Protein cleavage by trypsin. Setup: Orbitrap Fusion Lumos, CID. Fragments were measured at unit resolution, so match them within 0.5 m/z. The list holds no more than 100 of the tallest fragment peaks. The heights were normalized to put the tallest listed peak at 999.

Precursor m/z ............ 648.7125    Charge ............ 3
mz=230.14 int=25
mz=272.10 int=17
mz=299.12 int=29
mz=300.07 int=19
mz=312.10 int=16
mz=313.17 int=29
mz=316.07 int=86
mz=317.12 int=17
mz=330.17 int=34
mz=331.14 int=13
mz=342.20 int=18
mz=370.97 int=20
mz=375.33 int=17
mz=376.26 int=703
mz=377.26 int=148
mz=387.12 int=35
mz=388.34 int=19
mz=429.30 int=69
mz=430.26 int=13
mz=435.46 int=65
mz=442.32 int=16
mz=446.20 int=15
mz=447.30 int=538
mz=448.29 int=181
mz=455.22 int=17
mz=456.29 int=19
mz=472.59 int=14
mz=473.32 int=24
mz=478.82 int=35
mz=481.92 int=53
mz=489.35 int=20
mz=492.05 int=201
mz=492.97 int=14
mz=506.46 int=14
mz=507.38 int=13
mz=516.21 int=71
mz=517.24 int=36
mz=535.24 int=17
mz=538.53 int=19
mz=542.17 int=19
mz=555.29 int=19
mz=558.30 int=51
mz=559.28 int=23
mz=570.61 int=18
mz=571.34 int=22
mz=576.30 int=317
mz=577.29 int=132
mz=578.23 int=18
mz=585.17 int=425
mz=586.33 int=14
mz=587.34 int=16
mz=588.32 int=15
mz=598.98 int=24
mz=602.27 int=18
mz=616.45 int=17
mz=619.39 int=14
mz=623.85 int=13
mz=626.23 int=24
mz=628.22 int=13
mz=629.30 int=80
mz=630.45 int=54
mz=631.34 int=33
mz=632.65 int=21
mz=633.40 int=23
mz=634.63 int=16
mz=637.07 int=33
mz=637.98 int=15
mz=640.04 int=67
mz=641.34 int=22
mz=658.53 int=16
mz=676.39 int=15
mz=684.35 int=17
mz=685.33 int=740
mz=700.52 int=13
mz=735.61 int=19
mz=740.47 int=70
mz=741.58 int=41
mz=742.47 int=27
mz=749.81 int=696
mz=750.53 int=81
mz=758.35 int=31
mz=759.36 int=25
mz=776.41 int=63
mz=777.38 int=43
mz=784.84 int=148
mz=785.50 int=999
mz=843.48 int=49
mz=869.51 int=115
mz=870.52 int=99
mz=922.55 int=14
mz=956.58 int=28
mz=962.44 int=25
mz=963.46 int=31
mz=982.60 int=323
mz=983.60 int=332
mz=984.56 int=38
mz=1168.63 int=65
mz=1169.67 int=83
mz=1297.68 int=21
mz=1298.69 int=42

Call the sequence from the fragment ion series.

Neutral mass 1943.116 Da (precursor m/z 648.7125, 3+).

In the y series, reading runs from the C-terminus and begins at water plus a proton (19.018):
y1 376.26: +357.24 = K(+229.16)
y2 447.30: +71.04 = A
y3 576.30: +129.00 = E
y5 776.41: +200.11 = a mass that would fit A + E, or L/I + S, or T + V
y6 962.44: +186.03 = W
Remainder from the last y ion to MH+: 981.68 = a gap of unknown composition

b ladder as read from the N-terminus, with a proton (1.007) as the base:
b? 641.34: +640.33 = a gap of unknown composition
b? 740.47: +99.13 = V
b? 869.51: +129.04 = E
b? 982.60: +113.09 = L/I
b? 1168.63: +186.03 = W
b? 1297.68: +129.05 = E

Across the two ladders, b 1297.68 to the complement of y 576.30: 71.15 = A

Result: (640.33 Da)VELWEAEAK(+229.16), incomplete where a mass is shown. L stands for leucine or isoleucine, which have the same mass.

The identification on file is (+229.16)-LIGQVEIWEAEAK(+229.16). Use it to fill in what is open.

(+229.16)-LIGQ accounts for the 640.33 gap (calc. 640.411).
Total: 1943.113 Da calculated, 1943.116 Da from the precursor.

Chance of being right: 99%
Peaks accounted for: 685.33 b10^2 | 376.26 y1 | 749.81 b11^2 | 447.30 y2 | 585.17 b8^2 | 982.60 b7 | 576.30 y3 | 492.05 b7^2 | 448.29 y2 isotope | 784.84 b12^2 | 377.26 y1 isotope | 577.29 y3 isotope | 869.51 b6 | 629.30 y4-H2O | 740.47 b5 | 429.30 y2-H2O | 1168.63 b8 | 435.46 b6^2 | 776.41 y5 | 481.92 y6^2 | 558.30 y3-H2O | 741.58 b5 isotope | 758.35 y5-H2O | 962.44 y6 | 641.34 b4 | 1297.68 b9 | 430.26 y2-H2O isotope